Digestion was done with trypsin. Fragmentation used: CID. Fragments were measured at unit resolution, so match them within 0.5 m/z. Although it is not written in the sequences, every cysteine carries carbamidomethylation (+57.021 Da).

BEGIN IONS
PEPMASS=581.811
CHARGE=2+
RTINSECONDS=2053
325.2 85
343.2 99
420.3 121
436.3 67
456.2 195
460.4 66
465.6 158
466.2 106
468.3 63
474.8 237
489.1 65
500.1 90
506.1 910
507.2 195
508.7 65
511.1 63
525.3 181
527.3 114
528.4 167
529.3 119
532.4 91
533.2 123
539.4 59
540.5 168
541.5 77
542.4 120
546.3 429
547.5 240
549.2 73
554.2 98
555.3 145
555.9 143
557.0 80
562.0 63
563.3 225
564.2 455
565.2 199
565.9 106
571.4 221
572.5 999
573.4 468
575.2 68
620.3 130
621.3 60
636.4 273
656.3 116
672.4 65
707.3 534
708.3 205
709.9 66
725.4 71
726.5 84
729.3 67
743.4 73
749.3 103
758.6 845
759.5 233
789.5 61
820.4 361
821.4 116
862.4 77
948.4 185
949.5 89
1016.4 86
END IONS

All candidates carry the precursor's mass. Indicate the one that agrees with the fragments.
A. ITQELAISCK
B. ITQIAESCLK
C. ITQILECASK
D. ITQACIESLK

Selected: B, ITQIAESCLK.

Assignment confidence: 0.99
Peaks accounted for:
m/z 420.3: y3
m/z 507.2: y4
m/z 636.4: y5
m/z 707.3: y6
m/z 820.4: y7
m/z 948.4: y8
m/z 474.8: y8(2+)
m/z 525.3: y9(2+)
m/z 343.2: b3
m/z 456.2: b4
m/z 527.3: b5
m/z 656.3: b6
m/z 743.4: b7
m/z 1016.4: b9
m/z 489.1: y4-18
m/z 325.2: b3-18
m/z 725.4: b7-18
m/z 572.5: parent-18(2+)
m/z 708.3: y6 M+1
m/z 821.4: y7 M+1
m/z 949.5: y8 M+1